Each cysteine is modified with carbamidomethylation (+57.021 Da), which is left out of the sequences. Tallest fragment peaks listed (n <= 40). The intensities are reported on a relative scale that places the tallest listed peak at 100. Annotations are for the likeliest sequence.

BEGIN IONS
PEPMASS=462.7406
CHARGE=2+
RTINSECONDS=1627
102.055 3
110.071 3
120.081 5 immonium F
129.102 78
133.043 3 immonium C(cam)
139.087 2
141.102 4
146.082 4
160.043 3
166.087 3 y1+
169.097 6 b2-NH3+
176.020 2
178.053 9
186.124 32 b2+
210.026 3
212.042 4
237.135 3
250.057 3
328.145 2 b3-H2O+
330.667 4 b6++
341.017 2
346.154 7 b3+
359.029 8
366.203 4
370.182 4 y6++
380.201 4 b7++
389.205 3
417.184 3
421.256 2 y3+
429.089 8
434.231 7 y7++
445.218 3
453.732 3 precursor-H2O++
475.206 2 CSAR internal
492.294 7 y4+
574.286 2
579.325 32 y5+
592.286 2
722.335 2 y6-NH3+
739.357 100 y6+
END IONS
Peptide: GKCSARVF [0.99]
PTMs: only the fixed ones; Elemental formula: C39H65N13O11S; Monoisotopic mass: 923.4647 Da; Precursor mass error: +2.1 ppm; Cleavages seen: 7 of 7; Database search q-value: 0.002; Organism: Homo sapiens

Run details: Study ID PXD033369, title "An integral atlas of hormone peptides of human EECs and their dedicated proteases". Origin (species): Homo sapiens. Recorded for this sample: genotype: wild type. Proteolytic digestion was not part of the sample preparation. Instrument used: Orbitrap Exploris 480.